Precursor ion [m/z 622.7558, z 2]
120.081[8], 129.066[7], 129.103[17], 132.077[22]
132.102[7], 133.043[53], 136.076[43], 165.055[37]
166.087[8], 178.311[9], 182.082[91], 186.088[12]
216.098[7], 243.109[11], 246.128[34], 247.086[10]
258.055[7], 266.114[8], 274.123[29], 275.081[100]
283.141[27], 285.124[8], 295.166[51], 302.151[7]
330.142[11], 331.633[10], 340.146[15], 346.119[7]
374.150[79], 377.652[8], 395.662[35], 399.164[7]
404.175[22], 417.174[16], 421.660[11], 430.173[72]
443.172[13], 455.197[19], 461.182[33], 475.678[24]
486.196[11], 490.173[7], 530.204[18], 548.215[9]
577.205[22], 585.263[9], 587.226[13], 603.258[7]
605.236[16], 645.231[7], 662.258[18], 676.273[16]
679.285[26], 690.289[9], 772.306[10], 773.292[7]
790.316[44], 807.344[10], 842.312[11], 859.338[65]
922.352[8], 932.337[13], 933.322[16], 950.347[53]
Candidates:
1. NC(cam)VSSGGQC(cam)LY (99%)
Modified residues: carbamidomethylation on C2 and carbamidomethylation on C9; Chemical formula: C49H77N15O19S2; Calculated mass: 1243.4962 Da; Precursor mass error: +0.7 ppm; Explained intensity: 59%; Cleavages seen: 9 of 10; Source protein: Beta-defensin 1 (DEFB1, P60022); Location: 36-46; Organism: Homo sapiens
Fragment matches:
182.08,y1
295.17,y2
455.20,y3
275.08,b2
374.15,b3
461.18,b4
548.22,b5
605.24,b6
662.26,b7
790.32,b8
950.35,b9
258.06,b2-NH3
443.17,b4-H2O
530.20,b5-H2O
587.23,b6-H2O
645.23,b7-NH3
772.31,b8-H2O
773.29,b8-NH3
932.34,b9-H2O
933.32,b9-NH3
247.09,a2
922.35,a9
186.09,internal-GQ
243.11,internal-GGQ
246.13,internal-C(cam)L-CO
274.12,internal-C(cam)L
330.14,internal-SGGQ
346.12,internal-GQC(cam)
133.04,immonium C(cam)
136.08,immonium Y

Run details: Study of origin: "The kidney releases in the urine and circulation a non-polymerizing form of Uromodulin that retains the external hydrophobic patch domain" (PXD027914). Origin (species): Homo sapiens. Proteins were digested with chymotrypsin. Fragmentation: HCD.